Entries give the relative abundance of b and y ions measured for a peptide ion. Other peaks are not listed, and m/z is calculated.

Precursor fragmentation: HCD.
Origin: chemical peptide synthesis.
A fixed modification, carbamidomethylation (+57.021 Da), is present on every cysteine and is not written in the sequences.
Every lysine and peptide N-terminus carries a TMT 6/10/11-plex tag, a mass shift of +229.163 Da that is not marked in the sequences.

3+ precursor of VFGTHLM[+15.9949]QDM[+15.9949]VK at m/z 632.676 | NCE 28
Masse 329.239 Int. 10 b1,
Masse 376.276 Int. 55 y1,
Masse 386.221 Int. 100 b5++,
Masse 433.236 Int. 7 y5++,
Masse 442.763 Int. 55 b6++,
Masse 475.344 Int. 29 y2,
Masse 506.754 Int. 23 y6++,
Masse 516.281 Int. 89 b7++,
Masse 533.328 Int. 4 b3,
Masse 563.296 Int. 24 y7++,
Masse 580.310 Int. 32 b8++,
Masse 622.380 Int. 37 y3,
Masse 634.376 Int. 33 b4,
Masse 637.824 Int. 71 b9++,
Masse 710.860 Int. 3 y10++,
Masse 711.341 Int. 23 b10++,
Masse 737.406 Int. 29 y4,
Masse 760.876 Int. 11 b11++,
Masse 771.435 Int. 46 b5,
Masse 865.465 Int. 29 y5,
Masse 884.519 Int. 22 b6,
Masse 1012.500 Int. 12 y6

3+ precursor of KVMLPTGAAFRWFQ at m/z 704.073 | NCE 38
Masse 147.076 Int. 12 y1,
Masse 294.218 Int. 12 b1++,
Masse 343.752 Int. 24 b2++,
Masse 409.272 Int. 100 b3++,
Masse 465.814 Int. 40 b4++,
Masse 514.341 Int. 3 b5++,
Masse 564.864 Int. 7 b6++,
Masse 587.428 Int. 9 b1,
Masse 593.375 Int. 7 b7++,
Masse 628.894 Int. 13 b8++,
Masse 664.412 Int. 17 b9++,
Masse 686.497 Int. 5 b2,
Masse 783.394 Int. 4 y5,
Masse 817.537 Int. 16 b3,
Masse 925.468 Int. 5 y7,
Masse 930.621 Int. 14 b4,
Masse 982.489 Int. 14 y8,
Masse 1083.537 Int. 18 y9,
Masse 1180.590 Int. 48 y10,
Masse 1293.674 Int. 4 y11,
Masse 1424.714 Int. 4 y12

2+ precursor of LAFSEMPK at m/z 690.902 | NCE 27
Masse 343.254 Int. 80 b1,
Masse 376.276 Int. 11 y1,
Masse 414.291 Int. 65 b2,
Masse 473.328 Int. 100 y2,
Masse 561.360 Int. 34 b3,
Masse 604.369 Int. 33 y3,
Masse 648.392 Int. 10 b4,
Masse 733.412 Int. 7 y4,
Masse 777.434 Int. 21 b5,
Masse 820.444 Int. 15 y5,
Masse 908.475 Int. 21 b6,
Masse 967.512 Int. 14 y6,
Masse 1038.549 Int. 18 y7

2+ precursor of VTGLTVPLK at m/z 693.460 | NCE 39
Masse 329.239 Int. 37 b1,
Masse 376.276 Int. 35 y1,
Masse 430.286 Int. 15 b2,
Masse 487.308 Int. 14 b3,
Masse 489.360 Int. 3 y2,
Masse 586.413 Int. 100 y3,
Masse 600.392 Int. 18 b4,
Masse 685.481 Int. 11 y4,
Masse 701.440 Int. 34 b5,
Masse 786.529 Int. 9 y5,
Masse 800.508 Int. 23 b6,
Masse 899.613 Int. 1 y6,
Masse 956.634 Int. 5 y7,
Masse 1010.645 Int. 2 b8,
Masse 1057.682 Int. 9 y8

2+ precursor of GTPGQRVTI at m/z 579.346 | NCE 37
Masse 132.102 Int. 7 y1,
Masse 233.150 Int. 33 y2,
Masse 287.192 Int. 22 b1,
Masse 332.218 Int. 1 y3,
Masse 385.730 Int. 2 y7++,
Masse 388.239 Int. 100 b2,
Masse 413.740 Int. 93 b6++,
Masse 463.274 Int. 17 b7++,
Masse 488.319 Int. 3 y4,
Masse 513.798 Int. 31 b8++,
Masse 542.314 Int. 29 b4,
Masse 616.378 Int. 2 y5,
Masse 670.372 Int. 29 b5,
Masse 673.399 Int. 4 y6,
Masse 770.452 Int. 58 y7,
Masse 826.473 Int. 1 b6,
Masse 871.500 Int. 9 y8

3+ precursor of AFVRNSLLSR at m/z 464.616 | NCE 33
Masse 175.119 Int. 100 y1,
Masse 262.151 Int. 27 y2,
Masse 301.207 Int. 27 b1,
Masse 345.201 Int. 4 y6++,
Masse 352.226 Int. 73 b4++,
Masse 375.235 Int. 84 y3,
Masse 409.248 Int. 24 b5++,
Masse 423.251 Int. 11 y7++,
Masse 448.276 Int. 100 b2,
Masse 452.764 Int. 36 b6++,
Masse 472.785 Int. 7 y8++,
Masse 488.319 Int. 44 y4,
Masse 509.306 Int. 96 b7++,
Masse 546.320 Int. 29 y9++,
Masse 547.344 Int. 58 b3,
Masse 565.848 Int. 84 b8++,
Masse 575.351 Int. 62 y5,
Masse 609.364 Int. 96 b9++,
Masse 689.394 Int. 71 y6,
Masse 1017.604 Int. 4 b7

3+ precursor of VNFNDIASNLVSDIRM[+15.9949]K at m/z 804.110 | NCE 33
Masse 329.239 Int. 43 b1,
Masse 376.276 Int. 15 y1,
Masse 396.752 Int. 58 y4++,
Masse 443.282 Int. 25 b2,
Masse 523.311 Int. 2 y2,
Masse 590.350 Int. 12 b3,
Masse 704.393 Int. 12 b4,
Masse 739.914 Int. 2 y11++,
Masse 792.496 Int. 5 y4,
Masse 796.456 Int. 10 y12++,
Masse 819.420 Int. 100 b5,
Masse 910.991 Int. 2 y14++,
Masse 932.504 Int. 30 b6,
Masse 944.510 Int. 8 b15++,
Masse 984.525 Int. 2 y15++,
Masse 994.555 Int. 12 y6,
Masse 1003.541 Int. 22 b7,
Masse 1018.028 Int. 2 b16++,
Masse 1041.546 Int. 8 y16++,
Masse 1090.573 Int. 10 b8,
Masse 1093.624 Int. 5 y7,
Masse 1204.616 Int. 18 b9,
Masse 1317.700 Int. 10 b10,
Masse 1416.768 Int. 10 b11,
Masse 1618.827 Int. 30 b13

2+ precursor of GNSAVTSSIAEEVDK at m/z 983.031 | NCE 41
Masse 287.192 Int. 10 b1,
Masse 376.276 Int. 100 y1,
Masse 401.235 Int. 14 b2,
Masse 488.267 Int. 27 b3,
Masse 491.303 Int. 17 y2,
Masse 559.304 Int. 53 b4,
Masse 560.308 Int. 6 y8++,
Masse 590.371 Int. 11 y3,
Masse 658.372 Int. 29 b5,
Masse 719.414 Int. 6 y4,
Masse 759.420 Int. 14 b6,
Masse 846.452 Int. 13 b7,
Masse 848.456 Int. 4 y5,
Masse 919.493 Int. 11 y6,
Masse 933.484 Int. 14 b8,
Masse 1046.568 Int. 5 b9,
Masse 1119.609 Int. 5 y8,
Masse 1206.641 Int. 5 y9,
Masse 1246.648 Int. 3 b11

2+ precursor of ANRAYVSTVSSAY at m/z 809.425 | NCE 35
Masse 182.081 Int. 58 y1,
Masse 253.118 Int. 34 y2,
Masse 301.207 Int. 6 b1,
Masse 340.150 Int. 4 y3,
Masse 415.250 Int. 3 b2,
Masse 427.182 Int. 2 y4,
Masse 452.764 Int. 14 b6++,
Masse 496.280 Int. 29 b7++,
Masse 546.804 Int. 100 b8++,
Masse 571.351 Int. 8 b3,
Masse 596.338 Int. 66 b9++,
Masse 639.854 Int. 91 b10++,
Masse 642.388 Int. 4 b4,
Masse 683.370 Int. 47 b11++,
Masse 718.888 Int. 20 b12++,
Masse 805.452 Int. 7 b5,
Masse 904.520 Int. 9 b6,
Masse 991.552 Int. 8 b7,
Masse 1092.600 Int. 19 b8,
Masse 1191.668 Int. 7 b9,
Masse 1278.700 Int. 3 b10,
Masse 1365.732 Int. 2 b11

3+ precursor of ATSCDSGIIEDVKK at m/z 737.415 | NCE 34
Masse 301.207 Int. 19 b1,
Masse 367.270 Int. 7 y2++,
Masse 376.276 Int. 26 y1,
Masse 402.255 Int. 12 b2,
Masse 416.805 Int. 100 y3++,
Masse 474.318 Int. 26 y4++,
Masse 489.287 Int. 7 b3,
Masse 538.839 Int. 13 y5++,
Masse 595.381 Int. 17 y6++,
Masse 649.318 Int. 4 b4,
Masse 651.924 Int. 3 y7++,
Masse 680.434 Int. 7 y8++,
Masse 723.950 Int. 40 y9++,
Masse 733.534 Int. 13 y2,
Masse 764.345 Int. 34 b5,
Masse 781.464 Int. 5 y10++,
Masse 832.602 Int. 8 y3,
Masse 851.377 Int. 5 b6,
Masse 861.479 Int. 4 y11++,
Masse 904.995 Int. 8 y12++,
Masse 908.398 Int. 24 b7,
Masse 917.985 Int. 8 b13++,
Masse 955.519 Int. 13 y13++,
Masse 1021.482 Int. 17 b8,
Masse 1076.672 Int. 11 y5,
Masse 1134.566 Int. 4 b9,
Masse 1189.756 Int. 5 y6,
Masse 1263.609 Int. 3 b10,
Masse 1378.636 Int. 9 b11

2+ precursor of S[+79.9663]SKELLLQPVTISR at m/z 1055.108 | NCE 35
Masse 175.119 Int. 52 y1,
Masse 262.151 Int. 20 y2,
Masse 375.235 Int. 13 y3,
Masse 397.169 Int. 11 b1,
Masse 476.283 Int. 21 y4,
Masse 655.380 Int. 28 b7++,
Masse 672.404 Int. 100 y6,
Masse 719.410 Int. 16 b8++,
Masse 800.462 Int. 35 y7,
Masse 813.511 Int. 19 y12++,
Masse 857.027 Int. 68 y13++,
Masse 913.547 Int. 31 y8,
Masse 1026.631 Int. 27 y9,
Masse 1139.715 Int. 37 y10,
Masse 1268.757 Int. 21 y11,
Masse 1713.047 Int. 11 y13

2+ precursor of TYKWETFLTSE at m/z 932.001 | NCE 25
Masse 148.060 Int. 2 y1,
Masse 235.092 Int. 6 y2,
Masse 331.218 Int. 5 b1,
Masse 336.140 Int. 6 y3,
Masse 449.224 Int. 5 y4,
Masse 494.281 Int. 4 b2,
Masse 583.834 Int. 24 b5++,
Masse 596.293 Int. 4 y5,
Masse 634.358 Int. 19 b6++,
Masse 707.892 Int. 48 b7++,
Masse 764.434 Int. 100 b8++,
Masse 814.958 Int. 93 b9++,
Masse 851.539 Int. 5 b3,
Masse 858.474 Int. 32 b10++,
Masse 1166.661 Int. 4 b5

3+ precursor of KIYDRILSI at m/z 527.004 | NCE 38
Masse 132.102 Int. 25 y1,
Masse 219.134 Int. 50 y2,
Masse 294.218 Int. 38 b1++,
Masse 350.760 Int. 25 b2++,
Masse 432.291 Int. 25 b3++,
Masse 445.302 Int. 12 y4,
Masse 489.805 Int. 100 b4++,
Masse 601.403 Int. 38 y5,
Masse 716.430 Int. 12 y6,
Masse 879.493 Int. 12 y7,
Masse 992.578 Int. 25 y8